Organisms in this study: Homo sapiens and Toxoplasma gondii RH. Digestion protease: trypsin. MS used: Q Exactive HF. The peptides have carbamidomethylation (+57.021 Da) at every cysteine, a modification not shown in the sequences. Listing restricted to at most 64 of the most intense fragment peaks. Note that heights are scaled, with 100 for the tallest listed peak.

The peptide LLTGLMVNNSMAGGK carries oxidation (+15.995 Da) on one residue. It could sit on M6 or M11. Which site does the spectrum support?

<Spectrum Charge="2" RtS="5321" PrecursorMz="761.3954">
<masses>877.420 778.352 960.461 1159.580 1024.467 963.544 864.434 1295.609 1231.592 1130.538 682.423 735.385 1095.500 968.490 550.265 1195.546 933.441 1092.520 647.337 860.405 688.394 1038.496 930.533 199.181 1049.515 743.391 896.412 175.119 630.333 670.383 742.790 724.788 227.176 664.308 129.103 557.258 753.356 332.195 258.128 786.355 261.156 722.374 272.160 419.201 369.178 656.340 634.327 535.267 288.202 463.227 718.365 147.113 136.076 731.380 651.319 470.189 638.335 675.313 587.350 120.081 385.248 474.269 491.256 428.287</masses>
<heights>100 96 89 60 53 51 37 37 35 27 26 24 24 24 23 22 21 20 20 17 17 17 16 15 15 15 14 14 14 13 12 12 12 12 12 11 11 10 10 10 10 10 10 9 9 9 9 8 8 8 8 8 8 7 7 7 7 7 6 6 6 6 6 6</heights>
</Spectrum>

With the modification at M6, the peptide reads LLTGLM[+15.9949]VNNSMAGGK. The observation of y(6) at 550.265, y(8) at 778.352 and y(9) at 877.420 is consistent with M6 and inconsistent with M11.

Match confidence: 99%
Peak labels: 129.10 y(1)-H2O, 147.11 y(1), 199.18 a(2), 227.18 b(2), 261.16 y(3), 272.16 int LTG, 332.20 y(4), 385.25 b(4), 550.27 y(6), 664.31 y(7), 778.35 y(8), 877.42 y(9), 960.46 y(10)-CH4SO, 1024.47 y(10), 1295.61 y(13)